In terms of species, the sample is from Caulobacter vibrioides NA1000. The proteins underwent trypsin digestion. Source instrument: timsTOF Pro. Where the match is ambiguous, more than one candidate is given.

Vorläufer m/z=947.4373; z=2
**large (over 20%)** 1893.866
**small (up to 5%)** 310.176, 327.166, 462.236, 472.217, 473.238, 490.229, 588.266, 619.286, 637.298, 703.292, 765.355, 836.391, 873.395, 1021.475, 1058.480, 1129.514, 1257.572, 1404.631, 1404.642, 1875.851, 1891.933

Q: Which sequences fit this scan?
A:
1. PGATYFQAGQGIDDYYK - near certain, 99%

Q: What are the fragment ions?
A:
mz,ion
310.176,y2
327.166,b4
462.236,a5
472.217,b5-H2O
473.238,y3
490.229,b5
588.266,y4
619.286,b6-H2O
637.298,b6
703.292,y5
765.355,b7
836.391,b8
873.395,y7
1021.475,b10
1058.480,y9
1129.514,y10
1257.572,y11
1404.642,y12
1893.866,precursor

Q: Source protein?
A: TonB-dependent receptor (CCNA_01042, A0A0H3C705), residues 439 to 455.

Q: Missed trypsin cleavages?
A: None were missed.

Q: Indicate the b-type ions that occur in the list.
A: b4, b5, b6, b7, b8 and b10.